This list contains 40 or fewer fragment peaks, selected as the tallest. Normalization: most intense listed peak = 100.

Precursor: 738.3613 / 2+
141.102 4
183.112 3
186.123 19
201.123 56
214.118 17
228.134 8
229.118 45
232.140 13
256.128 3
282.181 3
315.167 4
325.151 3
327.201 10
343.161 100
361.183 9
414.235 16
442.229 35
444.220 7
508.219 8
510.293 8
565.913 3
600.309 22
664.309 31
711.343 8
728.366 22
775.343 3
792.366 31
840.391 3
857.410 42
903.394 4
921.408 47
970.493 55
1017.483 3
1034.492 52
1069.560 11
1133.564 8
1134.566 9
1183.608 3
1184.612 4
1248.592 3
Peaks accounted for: {"343.161": "b(3)", "201.123": "a(2)", "970.493": "y(9)-CH4SO", "1034.492": "y(9)", "921.408": "y(8)", "229.118": "b(2)", "857.410": "y(8)-CH4SO", "442.229": "b(4)", "792.366": "y(7)", "664.309": "y(6)", "600.309": "y(6)-CH4SO", "728.366": "y(7)-CH4SO", "186.123": "int(NV-CO)", "214.118": "int(NV)", "414.235": "a(4)", "232.140": "y(2)", "1069.560": "y(10)-CH4SO", "327.201": "int(LNV)", "1134.566": "y(10) isotope", "361.183": "y(3)", "228.134": "int(LN)", "1133.564": "y(10)", "508.219": "y(4)", "444.220": "y(4)-CH4SO", "903.394": "y(8)-H2O", "1184.612": "y(11)-CH4SO isotope", "315.167": "a(3)", "775.343": "y(7)-NH3", "1183.608": "y(11)-CH4SO", "325.151": "b(3)-H2O"}
Candidate: DLNVLEQGVM[+15.9949]EGR, 99%
PTMs: oxidation on M10; Molecular formula: C60H102N18O23S; Precursor mass error: -0.4 ppm; Matched intensity: 94%; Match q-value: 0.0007; Protein: Magnesium-transporting ATPase, P-type 1 (mgtA1, Q180M4); Protein's organism: Clostridioides difficile; Precursor neutral mass: 1474.708 Da

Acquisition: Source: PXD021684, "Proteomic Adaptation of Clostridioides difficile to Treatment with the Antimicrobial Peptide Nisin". This sample is of Clostridioides difficile 630 origin. Conditions of this sample: strain: 630Δerm; genotype: wild type; material: cells; medium: brain heart infusion; treatment: none (control, before nisin); time: 0 min; extract: membrane fraction; method: Q Exactive, top10 DDA. The digesting enzyme was trypsin. The fragments were produced by HCD.